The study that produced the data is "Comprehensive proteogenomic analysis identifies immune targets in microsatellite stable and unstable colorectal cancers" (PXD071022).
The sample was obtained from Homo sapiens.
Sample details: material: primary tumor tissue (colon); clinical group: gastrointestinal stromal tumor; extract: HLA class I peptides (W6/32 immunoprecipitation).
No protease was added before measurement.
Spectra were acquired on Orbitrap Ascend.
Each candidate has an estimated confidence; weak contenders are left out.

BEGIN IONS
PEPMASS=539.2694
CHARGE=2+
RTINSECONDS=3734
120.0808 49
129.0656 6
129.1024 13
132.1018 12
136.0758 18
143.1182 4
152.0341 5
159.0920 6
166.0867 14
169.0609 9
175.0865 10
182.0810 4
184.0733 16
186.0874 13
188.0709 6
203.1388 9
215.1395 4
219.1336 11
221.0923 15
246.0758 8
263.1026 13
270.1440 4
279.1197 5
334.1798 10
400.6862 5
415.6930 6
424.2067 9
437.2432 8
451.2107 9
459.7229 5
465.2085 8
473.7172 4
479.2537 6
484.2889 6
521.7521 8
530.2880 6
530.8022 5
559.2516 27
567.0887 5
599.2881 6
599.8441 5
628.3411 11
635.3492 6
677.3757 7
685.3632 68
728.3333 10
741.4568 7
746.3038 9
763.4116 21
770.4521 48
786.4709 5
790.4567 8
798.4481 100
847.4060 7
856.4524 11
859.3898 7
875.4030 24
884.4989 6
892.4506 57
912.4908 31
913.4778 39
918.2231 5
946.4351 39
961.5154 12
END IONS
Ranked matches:
- GQEQREFAL (0.99)
Modified residues: none; Formula: C46H72N14O16; Precursor error: -0.8 ppm; Bond coverage: 7 of 8; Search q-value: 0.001; Protein match: Probable ATP-dependent RNA helicase DDX23 (DDX23, Q9BUQ8); Species: Homo sapiens; Order taken from the database: G1-Q2
Fragment matches:
132.1018	y(1) +L
203.1388	y(2) +A
479.2537	y(4) +EF
635.3492	y(5) +R
763.4116	y(6) +Q
892.4506	y(7) +E
186.0874	b(2) +GQ
599.2881	b(5) +EQR
728.3333	b(6) +E
875.4030	b(7) +F
946.4351	b(8) +A
473.7172	b(8)(2+)
169.0609	b(2)-NH3
465.2085	b(8)-NH3(2+)
847.4060	a(7)
120.0808	imm. F